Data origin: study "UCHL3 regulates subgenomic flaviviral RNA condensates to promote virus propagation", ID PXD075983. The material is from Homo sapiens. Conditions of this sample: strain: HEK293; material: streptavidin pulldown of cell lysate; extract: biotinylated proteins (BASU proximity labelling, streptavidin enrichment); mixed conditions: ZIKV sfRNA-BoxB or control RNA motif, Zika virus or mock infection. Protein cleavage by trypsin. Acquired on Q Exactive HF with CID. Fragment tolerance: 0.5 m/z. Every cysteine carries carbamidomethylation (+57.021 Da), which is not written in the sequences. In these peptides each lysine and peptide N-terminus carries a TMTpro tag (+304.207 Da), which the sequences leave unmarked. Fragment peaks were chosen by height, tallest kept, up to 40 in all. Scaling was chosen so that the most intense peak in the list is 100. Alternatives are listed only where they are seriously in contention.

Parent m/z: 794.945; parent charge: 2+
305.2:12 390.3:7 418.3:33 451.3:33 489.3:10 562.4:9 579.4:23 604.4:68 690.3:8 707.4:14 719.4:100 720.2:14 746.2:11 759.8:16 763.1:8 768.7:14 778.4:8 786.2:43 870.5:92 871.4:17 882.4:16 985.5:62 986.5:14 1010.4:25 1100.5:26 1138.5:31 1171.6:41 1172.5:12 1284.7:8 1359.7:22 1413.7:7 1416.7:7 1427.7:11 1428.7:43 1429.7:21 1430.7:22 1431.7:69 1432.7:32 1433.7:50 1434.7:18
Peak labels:
* 451.3 = y1+ +K
* 579.4 = y2+ +Q
* 707.4 = y3+ +Q
* 870.5 = y4+ +Y
* 985.5 = y5+ +D
* 1100.5 = y6+ +D
* 1171.6 = y7+ +A
* 418.3 = b1+ +L
* 489.3 = b2+ +A
* 604.4 = b3+ +D
* 719.4 = b4+ +D
* 882.4 = b5+ +Y
* 1010.4 = b6+ +Q
* 1138.5 = b7+ +Q
* 562.4 = y2-NH3+
* 690.3 = y3-NH3+
* 390.3 = a1+
* 786.2 = prec-H2O++
* 720.2 = b4+ isotope
* 871.4 = y4+ isotope
* 986.5 = y5+ isotope
* 1172.5 = y7+ isotope
Best hit: LADDYQQK 99%
Formula: C58[13C]14H115N13[15N]4O22 | Intensity explained: 65% | Cleavages seen: 7 of 7 | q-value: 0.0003 | Residues whose order the peaks leave open: none